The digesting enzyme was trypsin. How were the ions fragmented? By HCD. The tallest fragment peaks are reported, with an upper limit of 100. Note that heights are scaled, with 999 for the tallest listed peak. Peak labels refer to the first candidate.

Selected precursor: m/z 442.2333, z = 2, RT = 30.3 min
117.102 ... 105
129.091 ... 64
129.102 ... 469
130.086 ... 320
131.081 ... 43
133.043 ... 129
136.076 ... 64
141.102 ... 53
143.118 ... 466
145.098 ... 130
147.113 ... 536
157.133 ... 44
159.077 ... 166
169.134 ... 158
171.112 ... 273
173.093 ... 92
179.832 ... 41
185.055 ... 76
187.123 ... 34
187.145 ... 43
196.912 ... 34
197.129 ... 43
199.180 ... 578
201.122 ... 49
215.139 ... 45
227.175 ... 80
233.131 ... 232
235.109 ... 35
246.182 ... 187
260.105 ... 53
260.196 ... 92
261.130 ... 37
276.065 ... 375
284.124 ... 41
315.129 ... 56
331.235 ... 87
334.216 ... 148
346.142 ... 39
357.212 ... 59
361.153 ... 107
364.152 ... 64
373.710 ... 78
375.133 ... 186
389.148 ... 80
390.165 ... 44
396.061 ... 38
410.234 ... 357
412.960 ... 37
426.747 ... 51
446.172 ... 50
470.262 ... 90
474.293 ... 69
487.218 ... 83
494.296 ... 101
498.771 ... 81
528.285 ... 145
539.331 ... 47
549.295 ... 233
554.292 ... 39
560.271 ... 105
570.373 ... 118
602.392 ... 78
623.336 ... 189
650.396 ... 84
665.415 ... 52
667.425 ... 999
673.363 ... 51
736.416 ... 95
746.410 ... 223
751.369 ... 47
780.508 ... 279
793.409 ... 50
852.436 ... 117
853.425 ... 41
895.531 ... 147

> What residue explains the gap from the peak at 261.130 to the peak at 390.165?
The residue mass of glutamate (E) is 129.043, which matches the gap of 129.035.

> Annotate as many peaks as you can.
y(1) +K: 147.113
y(2) +L: 260.196
y(3) +A: 331.235
y(4) +Y: 494.296
y(5) +E: 623.336
y(6) +L: 736.416
b(2) +M[+15.9949]L: 261.130
b(3) +E: 390.165
y(1)-H2O: 129.102
y(1)-NH3: 130.086
b(2)-CH4SO: 197.129
b(5)-CH4SO: 560.271
a(2): 233.131
precursor-CH4SO++: 410.234
Imm-Y: 136.076

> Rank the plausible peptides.
M[+15.9949]LEYALK
Match confidence: firm
Probably mixed in: VAVC[+57.0215]DIPPRGLK (3+), giving b(2) 171.112, y(5) 570.373, y(6) 667.425, y(7) 780.508, y(8) 895.531